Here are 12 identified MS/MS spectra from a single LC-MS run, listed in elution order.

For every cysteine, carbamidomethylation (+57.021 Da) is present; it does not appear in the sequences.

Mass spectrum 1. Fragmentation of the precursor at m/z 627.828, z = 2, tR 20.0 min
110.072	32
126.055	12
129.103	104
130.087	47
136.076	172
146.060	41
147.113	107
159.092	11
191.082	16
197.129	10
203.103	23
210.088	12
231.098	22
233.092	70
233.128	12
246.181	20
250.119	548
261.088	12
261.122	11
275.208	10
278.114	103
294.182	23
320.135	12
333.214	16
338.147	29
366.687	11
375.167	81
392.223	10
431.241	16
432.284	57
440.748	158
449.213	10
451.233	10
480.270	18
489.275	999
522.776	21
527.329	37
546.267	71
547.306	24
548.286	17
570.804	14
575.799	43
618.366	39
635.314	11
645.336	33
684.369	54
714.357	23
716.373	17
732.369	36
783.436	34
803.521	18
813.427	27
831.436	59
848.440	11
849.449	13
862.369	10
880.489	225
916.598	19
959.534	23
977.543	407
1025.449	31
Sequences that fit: {"NYPPVHDVSVK": "99%"}
Mods: none; Formula: C57H87N15O17; Neutral mass: 1253.641 Da; Order not shown by the fragments: none
Peak labels:
| m/z | ion |
|---|---|
| 489.275 | y(9)++ |
| 250.119 | a(2) |
| 977.543 | y(9) |
| 880.489 | y(8) |
| 136.076 | imm(Y) |
| 440.748 | y(8)++ |
| 147.113 | y(1) |
| 129.103 | y(1)-H2O |
| 278.114 | b(2) |
| 375.167 | b(3) |
| 546.267 | b(10)-NH3++ |
| 432.284 | y(4) |
| 684.369 | y(6) |
| 130.087 | y(1)-NH3 |
| 783.436 | y(7) |
| 645.336 | int. PPVHDV |
| 110.072 | imm(H) |
| 547.306 | y(5) |
| 294.182 | int. PPV |
| 959.534 | y(9)-H2O |
| 246.181 | y(2) |
| 480.270 | y(9)-H2O++ |
| 548.286 | int. PVHDV |
| 333.214 | y(3) |
| 431.241 | int. PPVH |
| 570.804 | y(10)++ |
| 233.128 | int. YP-CO |
| 261.088 | b(2)-NH3 |
| 261.122 | int. YP |
| 635.314 | int. PVHDVS |
| 451.233 | int. VHDV |
| 197.129 | int. PV |
| 392.223 | y(7)++ |
| 449.213 | int. PVHD |

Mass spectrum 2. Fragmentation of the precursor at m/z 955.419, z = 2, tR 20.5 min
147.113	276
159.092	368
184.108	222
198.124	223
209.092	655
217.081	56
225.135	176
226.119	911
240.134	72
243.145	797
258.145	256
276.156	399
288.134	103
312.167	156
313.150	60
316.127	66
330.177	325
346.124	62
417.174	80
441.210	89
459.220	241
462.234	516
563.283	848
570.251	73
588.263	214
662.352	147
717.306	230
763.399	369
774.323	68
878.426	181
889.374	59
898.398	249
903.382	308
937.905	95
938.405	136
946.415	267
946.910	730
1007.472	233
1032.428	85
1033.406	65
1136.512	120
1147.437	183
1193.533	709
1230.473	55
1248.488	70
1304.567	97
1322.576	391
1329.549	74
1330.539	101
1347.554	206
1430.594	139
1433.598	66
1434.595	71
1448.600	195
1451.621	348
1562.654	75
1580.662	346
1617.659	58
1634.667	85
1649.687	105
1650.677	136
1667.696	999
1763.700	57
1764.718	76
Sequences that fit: {"NKSEEEGEEDTVTWEK": "99%"}
Mods: none; Formula: C79H120N20O35; Neutral mass: 1908.823 Da; Order not shown by the fragments: none
Peak labels:
| m/z | ion |
|---|---|
| 1667.696 | y(14) |
| 226.119 | b(2)-NH3 |
| 563.283 | y(4) |
| 243.145 | b(2) |
| 946.910 | precursor-NH3++ |
| 1193.533 | y(10) |
| 462.234 | y(3) |
| 276.156 | y(2) |
| 1322.576 | y(11) |
| 763.399 | y(6) |
| 159.092 | imm(W) |
| 1451.621 | y(12) |
| 1580.662 | y(13) |
| 330.177 | b(3) |
| 147.113 | y(1) |
| 946.415 | precursor-H2O++ |
| 258.145 | y(2)-H2O |
| 898.398 | y(15)++ |
| 459.220 | b(4) |
| 1007.472 | y(8) |
| 717.306 | b(6) |
| 588.263 | b(5) |
| 1347.554 | b(12) |
| 1448.600 | b(13) |
| 1147.437 | b(10) |
| 878.426 | y(7) |
| 225.135 | b(2)-H2O |
| 312.167 | b(3)-H2O |
| 662.352 | y(5) |
| 1430.594 | b(13)-H2O |
| 1650.677 | y(14)-NH3 |
| 1136.512 | y(9) |
| 1649.687 | y(14)-H2O |
| 288.134 | int. TW |
| 1330.539 | b(12)-NH3 |
| 1304.567 | y(11)-H2O |
| 441.210 | b(4)-H2O |
| 417.174 | int. TWE |
| 1562.654 | y(13)-H2O |
| 1329.549 | b(12)-H2O |
| 570.251 | b(5)-H2O |
| 1434.595 | y(12)-NH3 |
| 1248.488 | b(11) |
| 774.323 | b(7) |
| 1433.598 | y(12)-H2O |
| 316.127 | int. WE |
| 346.124 | int. SEE |
| 313.150 | b(3)-NH3 |
| 1617.659 | b(14)-NH3 |
| 217.081 | int. SE |
| 1230.473 | b(11)-H2O |

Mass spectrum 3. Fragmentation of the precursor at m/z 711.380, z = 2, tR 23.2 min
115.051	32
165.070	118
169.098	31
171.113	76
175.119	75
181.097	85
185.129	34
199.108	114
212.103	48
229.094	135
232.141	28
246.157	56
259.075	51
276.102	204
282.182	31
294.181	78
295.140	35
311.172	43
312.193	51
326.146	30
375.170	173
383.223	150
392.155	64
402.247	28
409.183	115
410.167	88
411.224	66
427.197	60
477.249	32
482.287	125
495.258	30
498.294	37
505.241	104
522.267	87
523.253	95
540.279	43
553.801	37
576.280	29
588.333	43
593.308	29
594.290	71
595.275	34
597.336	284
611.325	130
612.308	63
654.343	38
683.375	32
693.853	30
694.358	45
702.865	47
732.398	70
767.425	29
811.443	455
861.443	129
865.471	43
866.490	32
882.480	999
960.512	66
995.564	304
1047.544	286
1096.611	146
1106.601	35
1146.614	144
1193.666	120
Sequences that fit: {"GGNPTIAVTEVHAR": "99%"}
Mods: none; Formula: C60H100N20O20; Neutral mass: 1420.745 Da; Order not shown by the fragments: A7-E10, V11-H12
Peak labels:
| m/z | ion |
|---|---|
| 882.480 | y(8) |
| 995.564 | y(9) |
| 597.336 | y(11)++ |
| 383.223 | int. PTIA |
| 1096.611 | y(10) |
| 229.094 | b(3) |
| 482.287 | y(4) |
| 1193.666 | y(11) |
| 409.183 | b(5)-H2O |
| 199.108 | int. PT |
| 523.253 | b(6)-NH3 |
| 410.167 | b(5)-NH3 |
| 522.267 | b(6)-H2O |
| 181.097 | int. PT-H2O |
| 294.181 | int. PTI-H2O |
| 171.113 | int. AV |
| 175.119 | y(1) |
| 594.290 | b(7)-NH3 |
| 427.197 | b(5) |
| 246.157 | y(2) |
| 312.193 | int. PTI |
| 212.103 | int. NP |
| 702.865 | precursor-NH3++ |
| 694.358 | y(6)-H2O |
| 540.279 | b(6) |
| 588.333 | y(11)-H2O++ |
| 185.129 | int. IA |
| 115.051 | b(2) |
| 326.146 | b(4) |
| 593.308 | b(7)-H2O |
Another precursor seems to contribute: M[+15.9949]QVSVETTQGLGR (2+, m/z 711.36): y(2) 232.141, b(2) 276.102, b(3) 375.170, y(4) 402.247, y(7) 732.398, y(8) 861.443, y(9) 960.512, y(10) 1047.544, y(11) 1146.614

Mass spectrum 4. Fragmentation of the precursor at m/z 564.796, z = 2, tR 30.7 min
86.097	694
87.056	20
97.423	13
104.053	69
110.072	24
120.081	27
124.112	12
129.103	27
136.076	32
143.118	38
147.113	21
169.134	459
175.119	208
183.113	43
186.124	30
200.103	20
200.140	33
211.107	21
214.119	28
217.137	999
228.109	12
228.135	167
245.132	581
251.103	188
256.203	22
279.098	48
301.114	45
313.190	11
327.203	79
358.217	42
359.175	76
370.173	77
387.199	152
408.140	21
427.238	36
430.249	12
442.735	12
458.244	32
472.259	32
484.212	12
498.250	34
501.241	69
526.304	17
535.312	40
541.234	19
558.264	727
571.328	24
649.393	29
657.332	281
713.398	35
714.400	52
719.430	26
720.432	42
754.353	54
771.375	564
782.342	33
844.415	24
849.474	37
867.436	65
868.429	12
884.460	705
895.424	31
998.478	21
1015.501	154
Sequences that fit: {"IMLNVGNPDR": "99%"}
Mods: none; Formula: C47H81N15O15S; Neutral mass: 1127.577 Da; Order not shown by the fragments: P8-D9
Peak labels:
| m/z | ion |
|---|---|
| 217.137 | a(2) |
| 558.264 | y(5) |
| 884.460 | y(8) |
| 86.097 | imm(L/I) |
| 245.132 | b(2) |
| 771.375 | y(7) |
| 657.332 | y(6) |
| 175.119 | y(1) |
| 228.135 | int. LN |
| 1015.501 | y(9) |
| 387.199 | y(3) |
| 327.203 | int. LNV |
| 370.173 | y(3)-NH3 |
| 359.175 | int. MLN |
| 104.053 | imm(M) |
| 501.241 | y(4) |
| 867.436 | y(8)-NH3 |
| 754.353 | y(7)-NH3 |
| 358.217 | b(3) |
| 200.140 | int. LN-CO |
| 458.244 | int. MLNV |
| 472.259 | b(4) |
| 186.124 | int. NV-CO |
| 214.119 | int. NV |
| 571.328 | b(5) |
| 998.478 | y(9)-NH3 |
| 87.056 | imm(N) |
| 541.234 | y(5)-NH3 |
| 484.212 | y(4)-NH3 |
| 868.429 | y(8)-NH3 M+1 |
| 442.735 | y(8)++ |

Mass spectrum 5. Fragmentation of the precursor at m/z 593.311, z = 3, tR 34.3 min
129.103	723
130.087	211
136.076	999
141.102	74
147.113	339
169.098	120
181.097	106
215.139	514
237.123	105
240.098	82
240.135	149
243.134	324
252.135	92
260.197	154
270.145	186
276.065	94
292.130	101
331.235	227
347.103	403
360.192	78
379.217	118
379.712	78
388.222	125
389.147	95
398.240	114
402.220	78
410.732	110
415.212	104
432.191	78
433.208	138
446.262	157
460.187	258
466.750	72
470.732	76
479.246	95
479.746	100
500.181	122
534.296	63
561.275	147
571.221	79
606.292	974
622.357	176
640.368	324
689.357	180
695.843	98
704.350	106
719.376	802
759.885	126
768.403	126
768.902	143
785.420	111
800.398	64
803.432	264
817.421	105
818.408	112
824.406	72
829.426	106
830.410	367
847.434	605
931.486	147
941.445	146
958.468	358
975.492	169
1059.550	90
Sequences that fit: {"LEKPATYQQICDAIK": "99%"}
Mods: only the fixed ones; Formula: C78H128N20O25S; Neutral mass: 1776.911 Da; Order not shown by the fragments: L1-E2, P4-T6
Peak labels:
| m/z | ion |
|---|---|
| 136.076 | imm(Y) |
| 606.292 | y(5) |
| 719.376 | y(6) |
| 129.103 | y(1)-H2O |
| 847.434 | y(7) |
| 215.139 | a(2) |
| 347.103 | int. CDA |
| 830.410 | y(7)-NH3 |
| 958.468 | y(8)-NH3 |
| 147.113 | y(1) |
| 640.368 | b(6) |
| 243.134 | b(2) |
| 803.432 | b(7) |
| 460.187 | int. ICDA |
| 331.235 | y(3) |
| 130.087 | y(1)-NH3 |
| 270.145 | int. PAT |
| 622.357 | b(6)-H2O |
| 975.492 | y(8) |
| 446.262 | y(4) |
| 260.197 | y(2) |
| 931.486 | b(8) |
| 561.275 | y(9)-NH3++ |
| 768.902 | y(13)++ M+1 |
| 433.208 | int. PATY |
| 768.403 | y(13)++ |
| 169.098 | int. PA |
| 398.240 | int. KPAT |
| 785.420 | b(7)-H2O |
| 829.426 | y(7)-H2O |
| 704.350 | y(12)++ |
| 415.212 | y(7)-H2O++ |
| 292.130 | int. YQ |
| 479.746 | y(8)-H2O++ M+1 |
| 695.843 | y(12)-NH3++ |
| 389.147 | int. ICD |
| 479.246 | y(8)-H2O++ |
| 276.065 | int. CD |
| 252.135 | int. PAT-H2O |
| 1059.550 | b(9) |
| 360.192 | y(6)++ |
| 402.220 | b(7)++ |
| 141.102 | int. PA-CO |
| 824.406 | y(14)-NH3++ |

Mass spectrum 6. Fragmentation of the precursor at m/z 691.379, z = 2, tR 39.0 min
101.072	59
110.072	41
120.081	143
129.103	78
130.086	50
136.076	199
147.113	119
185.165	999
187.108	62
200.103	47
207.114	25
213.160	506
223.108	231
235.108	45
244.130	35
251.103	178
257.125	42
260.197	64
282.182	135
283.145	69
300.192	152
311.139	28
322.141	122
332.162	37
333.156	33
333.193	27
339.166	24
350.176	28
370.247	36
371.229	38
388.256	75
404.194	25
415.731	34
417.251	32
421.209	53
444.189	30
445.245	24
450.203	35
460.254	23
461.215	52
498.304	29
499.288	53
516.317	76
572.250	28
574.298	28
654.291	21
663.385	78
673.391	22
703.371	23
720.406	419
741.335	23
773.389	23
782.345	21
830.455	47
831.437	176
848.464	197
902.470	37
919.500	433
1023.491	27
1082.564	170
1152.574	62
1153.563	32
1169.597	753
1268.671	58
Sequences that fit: {"IVSYAQGFQQLK": "99%"}
Mods: none; Formula: C64H100N16O18; Neutral mass: 1380.743 Da; Order not shown by the fragments: none
Peak labels:
| m/z | ion |
|---|---|
| 185.165 | a(2) |
| 1169.597 | y(10) |
| 213.160 | b(2) |
| 919.500 | y(8) |
| 720.406 | y(6) |
| 223.108 | int. SY-CO |
| 136.076 | imm(Y) |
| 848.464 | y(7) |
| 251.103 | int. SY |
| 831.437 | y(7)-NH3 |
| 1082.564 | y(9) |
| 300.192 | b(3) |
| 120.081 | imm(F) |
| 282.182 | b(3)-H2O |
| 322.141 | int. SYA |
| 147.113 | y(1) |
| 663.385 | y(5) |
| 129.103 | y(1)-H2O |
| 516.317 | y(4) |
| 388.256 | y(3) |
| 260.197 | y(2) |
| 187.108 | int. VS |
| 1152.574 | y(10)-NH3 |
| 101.072 | imm(Q) |
| 1268.671 | y(11) |
| 421.209 | int. VSYA |
| 499.288 | y(4)-NH3 |
| 461.215 | int. QGFQ |
| 130.086 | y(1)-NH3 |
| 200.103 | int. AQ |
| 235.108 | int. YA |
| 257.125 | int. QQ |
| 371.229 | y(3)-NH3 |
| 332.162 | int. VSY-H2O |
| 902.470 | y(8)-NH3 |
| 370.247 | y(3)-H2O |
| 450.203 | int. SYAQ |
| 333.156 | int. QGF |
| 1153.563 | y(10)-NH3 M+1 |
| 498.304 | y(4)-H2O |
| 350.176 | int. VSY |
| 404.194 | int. FQQ |
| 207.114 | int. YA-CO |
| 445.245 | b(4)-H2O |
| 460.254 | y(8)++ |

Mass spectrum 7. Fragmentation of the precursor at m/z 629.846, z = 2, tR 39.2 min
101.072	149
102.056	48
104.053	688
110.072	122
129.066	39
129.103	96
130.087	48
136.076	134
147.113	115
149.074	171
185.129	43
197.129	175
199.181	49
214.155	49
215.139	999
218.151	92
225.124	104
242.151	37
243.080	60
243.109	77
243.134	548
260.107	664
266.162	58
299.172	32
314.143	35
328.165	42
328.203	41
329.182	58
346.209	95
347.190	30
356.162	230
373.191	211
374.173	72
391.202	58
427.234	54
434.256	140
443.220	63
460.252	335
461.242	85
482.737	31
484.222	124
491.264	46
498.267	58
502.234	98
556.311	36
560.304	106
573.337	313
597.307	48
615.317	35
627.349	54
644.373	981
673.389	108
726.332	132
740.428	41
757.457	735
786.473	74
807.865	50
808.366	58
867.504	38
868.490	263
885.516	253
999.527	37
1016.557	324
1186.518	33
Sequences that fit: {"EIMQIALNQAK": "99%"}
Mods: none; Formula: C54H95N15O17S; Neutral mass: 1257.677 Da; Order not shown by the fragments: E1-I2
Peak labels:
| m/z | ion |
|---|---|
| 215.139 | a(2) |
| 644.373 | y(6) |
| 757.457 | y(7) |
| 104.053 | imm(M) |
| 260.107 | int. MQ |
| 243.134 | b(2) |
| 460.252 | y(4) |
| 1016.557 | y(9) |
| 573.337 | y(5) |
| 868.490 | y(8)-NH3 |
| 885.516 | y(8) |
| 356.162 | b(3)-H2O |
| 373.191 | int. IMQ |
| 101.072 | imm(Q) |
| 484.222 | b(4)-H2O |
| 147.113 | y(1) |
| 225.124 | b(2)-H2O |
| 502.234 | b(4) |
| 129.103 | y(1)-H2O |
| 346.209 | y(3) |
| 218.151 | y(2) |
| 243.109 | int. NQ |
| 374.173 | b(3) |
| 329.182 | y(3)-NH3 |
| 427.234 | int. ALNQ |
| 627.349 | y(6)-NH3 |
| 214.155 | int. QI-CO |
| 130.087 | y(1)-NH3 |
| 597.307 | b(5)-H2O |
| 102.056 | a(1) |
| 185.129 | int. IA |
| 328.203 | y(3)-H2O |
| 740.428 | y(7)-NH3 |
| 999.527 | y(9)-NH3 |
| 242.151 | int. QI |
| 556.311 | y(5)-NH3 |
| 314.143 | int. NQA |
| 615.317 | b(5) |
| 299.172 | int. ALN |
Another precursor seems to contribute: HKAEYTPHVDTGDYIIIVNAEK (4+, m/z 629.07): b(2) 266.162, y(3) 347.190, y(4) 461.242, y(5) 560.304, y(6) 673.389, y(7) 786.473

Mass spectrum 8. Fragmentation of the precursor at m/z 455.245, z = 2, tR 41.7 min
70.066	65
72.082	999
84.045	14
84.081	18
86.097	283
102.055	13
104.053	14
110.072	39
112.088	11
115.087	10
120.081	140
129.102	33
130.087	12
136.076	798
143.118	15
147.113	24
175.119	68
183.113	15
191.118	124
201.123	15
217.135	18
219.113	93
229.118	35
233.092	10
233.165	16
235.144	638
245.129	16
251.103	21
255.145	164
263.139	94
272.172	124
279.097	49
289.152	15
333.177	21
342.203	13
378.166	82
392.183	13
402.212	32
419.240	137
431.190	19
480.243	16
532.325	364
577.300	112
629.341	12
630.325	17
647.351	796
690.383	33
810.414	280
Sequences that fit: {"VYDLFPR": "99%"}
Mods: none; Formula: C44H64N10O11; Neutral mass: 908.475 Da; Order not shown by the fragments: none
Peak labels:
| m/z | ion |
|---|---|
| 72.082 | imm(V) |
| 136.076 | imm(Y) |
| 647.351 | y(5) |
| 235.144 | a(2) |
| 532.325 | y(4) |
| 86.097 | imm(L/I) |
| 810.414 | y(6) |
| 255.145 | y(2)-NH3 |
| 120.081 | imm(F) |
| 419.240 | y(3) |
| 272.172 | y(2) |
| 263.139 | b(2) |
| 378.166 | b(3) |
| 175.119 | y(1) |
| 70.066 | imm(P) |
| 279.097 | int. YD |
| 229.118 | int. DL |
| 402.212 | y(3)-NH3 |
| 251.103 | int. YD-CO |
| 630.325 | y(5)-NH3 |
| 245.129 | b(2)-H2O |
| 201.123 | int. DL-CO |
| 392.183 | int. YDL |
| 629.341 | y(5)-H2O |
| 112.088 | imm(R-NH3) |

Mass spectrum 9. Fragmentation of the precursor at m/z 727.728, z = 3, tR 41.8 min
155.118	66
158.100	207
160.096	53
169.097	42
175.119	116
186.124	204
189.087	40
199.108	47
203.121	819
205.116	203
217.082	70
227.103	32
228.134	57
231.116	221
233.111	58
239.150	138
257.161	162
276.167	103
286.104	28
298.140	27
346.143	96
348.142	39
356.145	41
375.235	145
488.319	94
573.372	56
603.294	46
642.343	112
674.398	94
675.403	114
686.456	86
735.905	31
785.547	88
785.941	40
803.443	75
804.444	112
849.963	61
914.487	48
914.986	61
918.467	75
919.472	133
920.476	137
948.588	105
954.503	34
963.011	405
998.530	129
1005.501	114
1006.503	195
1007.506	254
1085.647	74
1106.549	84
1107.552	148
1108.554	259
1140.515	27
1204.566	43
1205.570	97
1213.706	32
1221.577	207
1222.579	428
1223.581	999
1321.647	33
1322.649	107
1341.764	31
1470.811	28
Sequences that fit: {"GKAPEEVEQQHYVIATLIR": "99%"}
Mods: none; Formula: C97H157N27O30; Neutral mass: 2180.162 Da; Order not shown by the fragments: G1-K2, E6-V7, Y12-V13, A15-I18
Peak labels:
| m/z | ion |
|---|---|
| 963.011 | y(16)++ |
| 186.124 | b(2) |
| 257.161 | b(3) |
| 239.150 | b(3)-H2O |
| 998.530 | y(17)++ |
| 175.119 | y(1) |
| 642.343 | y(16)+++ |
| 948.588 | y(8) |
| 686.456 | y(6) |
| 1085.647 | y(9) |
| 914.986 | y(15)++ M+1 |
| 849.963 | y(14)++ |
| 573.372 | y(5) |
| 914.487 | y(15)++ |
| 169.097 | b(2)-NH3 |
| 356.145 | int. PEE |
| 954.503 | y(16)-NH3++ |
| 1213.706 | y(10) |
| 1341.764 | y(11) |
| 735.905 | y(12)++ |
| 1470.811 | y(12) |
| 298.140 | b(6)-NH3++ |
Another precursor seems to contribute: MVDTSDEWIVTR (2+, m/z 726.35): b(2) 231.116, y(2) 276.167, b(3) 346.143, y(3) 375.235, y(4) 488.319, y(5) 674.398, y(6) 803.443, y(7) 918.467, y(8) 1005.501, y(9) 1106.549, y(10) 1221.577

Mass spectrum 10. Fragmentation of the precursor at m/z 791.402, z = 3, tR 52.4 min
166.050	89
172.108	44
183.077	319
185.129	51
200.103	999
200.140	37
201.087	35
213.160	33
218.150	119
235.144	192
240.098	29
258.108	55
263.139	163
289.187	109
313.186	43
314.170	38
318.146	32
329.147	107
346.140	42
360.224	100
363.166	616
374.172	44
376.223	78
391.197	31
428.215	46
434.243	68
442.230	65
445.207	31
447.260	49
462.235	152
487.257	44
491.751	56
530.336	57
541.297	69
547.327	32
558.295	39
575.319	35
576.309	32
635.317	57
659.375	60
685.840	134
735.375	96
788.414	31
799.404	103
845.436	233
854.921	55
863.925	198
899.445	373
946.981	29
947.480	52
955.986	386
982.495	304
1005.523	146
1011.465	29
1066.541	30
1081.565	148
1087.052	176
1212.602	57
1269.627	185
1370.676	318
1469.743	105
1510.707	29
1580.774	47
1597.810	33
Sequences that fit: {"AQYVLAEQVTGMVHGEEGLAAAK": "99%"}
Mods: none; Formula: C103H166N28O34S; Neutral mass: 2371.184 Da; Order not shown by the fragments: A1-Q2, G18-L19, A22-K23
Peak labels:
| m/z | ion |
|---|---|
| 200.103 | b(2) |
| 363.166 | b(3) |
| 955.986 | y(19)++ |
| 899.445 | y(18)++ |
| 183.077 | b(2)-NH3 |
| 1370.676 | y(14) |
| 982.495 | y(10) |
| 845.436 | y(9) |
| 863.925 | y(17)++ |
| 235.144 | int. YV-CO |
| 1269.627 | y(13) |
| 1087.052 | y(21)++ |
| 263.139 | int. YV |
| 462.235 | b(4) |
| 1081.565 | y(11) |
| 1005.523 | y(20)++ |
| 685.840 | y(14)++ |
| 218.150 | y(2) |
| 289.187 | y(3) |
| 329.147 | int. AEQ |
| 1469.743 | y(15) |
| 799.404 | y(16)++ |
| 360.224 | y(4) |
| 735.375 | y(15)++ |
| 376.223 | int. YVL |
| 434.243 | a(4) |
| 442.230 | int. LAEQ |
| 659.375 | y(7) |
| 635.317 | y(13)++ |
| 1212.602 | y(12) |
| 530.336 | y(6) |
| 491.751 | y(10)++ |
| 854.921 | y(17)-H2O++ |
| 258.108 | int. EQ |
| 947.480 | y(19)-NH3++ |
| 185.129 | int. LA |
| 447.260 | int. YVLA |
| 1580.774 | y(16)-NH3 |
| 428.215 | int. AEQV |
| 172.108 | a(2) |
| 313.186 | int. GLAA |
| 346.140 | b(3)-NH3 |
| 558.295 | b(5)-NH3 |
| 314.170 | int. LAE |
| 200.140 | y(2)-H2O |
| 201.087 | int. AE |
| 575.319 | b(5) |
| 213.160 | int. VL |
| 1597.810 | y(16) |
| 547.327 | a(5) |
| 391.197 | int. QYV |
| 445.207 | b(4)-NH3 |
| 788.414 | y(8) |
| 240.098 | int. EQ-H2O |
| 946.981 | y(19)-H2O++ |

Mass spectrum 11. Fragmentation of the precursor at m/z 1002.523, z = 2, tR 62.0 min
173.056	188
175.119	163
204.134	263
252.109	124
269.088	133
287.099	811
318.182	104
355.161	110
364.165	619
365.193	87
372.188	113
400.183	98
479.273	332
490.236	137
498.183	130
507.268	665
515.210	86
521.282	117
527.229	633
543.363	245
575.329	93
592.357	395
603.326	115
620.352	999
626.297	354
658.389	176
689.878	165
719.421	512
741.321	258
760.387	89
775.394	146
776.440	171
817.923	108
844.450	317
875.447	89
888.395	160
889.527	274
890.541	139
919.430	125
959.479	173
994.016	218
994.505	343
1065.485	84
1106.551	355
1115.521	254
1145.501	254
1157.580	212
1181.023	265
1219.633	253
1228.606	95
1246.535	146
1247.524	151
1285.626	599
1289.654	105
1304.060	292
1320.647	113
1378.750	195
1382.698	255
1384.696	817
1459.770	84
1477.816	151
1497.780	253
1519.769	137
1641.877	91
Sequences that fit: {"VGVNHIVGINLFDVYCGK": "99%"}
Mods: only the fixed ones; Formula: C91H142N24O25S; Neutral mass: 2003.031 Da; Order not shown by the fragments: V1-N4, N10-L11, G17-K18
Peak labels:
| m/z | ion |
|---|---|
| 620.352 | b(6) |
| 1384.696 | y(12) |
| 507.268 | b(5) |
| 527.229 | y(4) |
| 364.165 | y(3) |
| 1285.626 | y(11) |
| 719.421 | b(7) |
| 592.357 | a(6) |
| 626.297 | y(5) |
| 994.505 | precursor-NH3++ M+1 |
| 479.273 | a(5) |
| 889.527 | b(9) |
| 204.134 | y(2) |
| 741.321 | y(6) |
| 1115.521 | y(9) |
| 1497.780 | y(13) |
| 994.016 | precursor-NH3++ |
| 1378.750 | b(13) |
| 776.440 | b(8) |
| 689.878 | b(13)++ |
| 888.395 | y(7) |
| 1477.816 | b(14) |
| 890.541 | b(9) M+1 |
| 490.236 | int. NLFD |
| 252.109 | int. NH |
| 603.326 | b(6)-NH3 |
| 817.923 | y(14)++ |
| 1228.606 | y(10) |
| 365.193 | int. NHI |

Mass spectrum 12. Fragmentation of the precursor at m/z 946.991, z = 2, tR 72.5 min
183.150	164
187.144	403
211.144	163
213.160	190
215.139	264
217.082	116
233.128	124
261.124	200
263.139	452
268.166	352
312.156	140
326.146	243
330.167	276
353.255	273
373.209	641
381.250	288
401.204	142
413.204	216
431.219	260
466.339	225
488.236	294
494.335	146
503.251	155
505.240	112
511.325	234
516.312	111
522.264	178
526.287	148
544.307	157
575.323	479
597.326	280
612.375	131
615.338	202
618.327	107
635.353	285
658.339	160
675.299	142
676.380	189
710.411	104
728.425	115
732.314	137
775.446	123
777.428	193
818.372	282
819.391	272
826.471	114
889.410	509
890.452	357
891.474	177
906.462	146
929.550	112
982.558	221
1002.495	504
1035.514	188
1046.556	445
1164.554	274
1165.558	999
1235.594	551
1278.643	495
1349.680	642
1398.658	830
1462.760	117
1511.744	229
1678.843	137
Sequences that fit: {"TLDTLALYLACGIDPEK": "99%"}
Mods: only the fixed ones; Formula: C84H137N19O28S; Neutral mass: 1891.967 Da; Order not shown by the fragments: T1-L2, G12-I13, P15-K17
Peak labels:
| m/z | ion |
|---|---|
| 1165.558 | y(10) |
| 1349.680 | y(12) |
| 373.209 | y(3) |
| 889.410 | y(8) |
| 1002.495 | y(9) |
| 1278.643 | y(11) |
| 187.144 | a(2) |
| 488.236 | y(4) |
| 818.372 | y(7) |
| 597.326 | b(6)-H2O |
| 330.167 | b(3) |
| 215.139 | b(2) |
| 431.219 | b(4) |
| 413.204 | b(4)-H2O |
| 615.338 | b(6) |
| 658.339 | y(6) |
| 526.287 | b(5)-H2O |
| 401.204 | int. DTLA |
| 312.156 | b(3)-H2O |
| 1678.843 | y(15) |
| 1462.760 | y(13) |
| 217.082 | int. DT |
| 728.425 | b(7) |
| 710.411 | b(7)-H2O |
Another precursor seems to contribute: LGPLLYAEEEGEVFLGR (2+, m/z 946.49): b(3) 268.166, b(4) 381.250, b(5) 494.335, y(7) 777.428, y(8) 906.462, y(9) 1035.514, y(10) 1164.554, y(11) 1235.594, y(12) 1398.658, y(13) 1511.744

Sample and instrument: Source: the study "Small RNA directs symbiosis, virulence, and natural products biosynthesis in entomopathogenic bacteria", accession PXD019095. Sampled organism(s): Photorhabdus laumondii. The sample was digested using trypsin. Acquisition was done on Q Exactive.